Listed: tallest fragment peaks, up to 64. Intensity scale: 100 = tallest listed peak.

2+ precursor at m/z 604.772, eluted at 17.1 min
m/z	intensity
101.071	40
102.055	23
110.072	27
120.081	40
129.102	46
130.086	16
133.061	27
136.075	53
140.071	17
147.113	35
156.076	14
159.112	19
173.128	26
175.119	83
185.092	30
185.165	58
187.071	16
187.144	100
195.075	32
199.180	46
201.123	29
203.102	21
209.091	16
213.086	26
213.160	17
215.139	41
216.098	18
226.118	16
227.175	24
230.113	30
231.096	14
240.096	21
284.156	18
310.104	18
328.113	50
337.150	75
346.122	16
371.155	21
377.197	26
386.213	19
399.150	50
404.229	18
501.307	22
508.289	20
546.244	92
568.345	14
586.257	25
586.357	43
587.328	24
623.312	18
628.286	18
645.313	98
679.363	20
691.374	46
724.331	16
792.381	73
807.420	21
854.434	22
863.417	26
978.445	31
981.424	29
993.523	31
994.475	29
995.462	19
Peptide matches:
  ETDAFVC[Carbamidomethyl]RPN [0.99]
PTMs: carbamidomethylation on C7
Calculated monoisotopic mass: 1207.5292 Da
Share of listed intensity explained: 32%
Cleavages seen: 8 of 9
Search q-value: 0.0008
Protein: Cytoskeleton-associated protein 2 (CKAP2, Q8WWK9)
Organism: Homo sapiens
Peptide ends: one end was not made by the enzyme
Residues whose order the peaks leave open: E1-T2
Peak identities: a1 at 102.055, imm(F) at 120.081, y1 at 133.061, a2 at 203.102, b2-H2O at 213.086, y2 at 230.113, b2 at 231.096, b3-H2O at 328.113, b3 at 346.122, y3 at 386.213, b4-H2O at 399.150, y4 at 546.244, y5-NH3 at 628.286, y5 at 645.313, y6 at 792.381, y7 at 863.417, y8 at 978.445

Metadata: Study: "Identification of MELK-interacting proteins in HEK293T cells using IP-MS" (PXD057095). The sample material stems from Homo sapiens. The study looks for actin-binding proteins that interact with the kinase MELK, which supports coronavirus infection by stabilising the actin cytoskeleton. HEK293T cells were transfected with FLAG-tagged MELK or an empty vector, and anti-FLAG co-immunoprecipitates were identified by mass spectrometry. Recorded for this sample: strain: HEK293T; material: cell lysate; extract: anti-FLAG immunoprecipitate, 3×FLAG peptide eluate; time: 48 h after transfection. Enzyme used for proteolysis: trypsin. Instrument used: Q Exactive HF. Fragmentation used: HCD.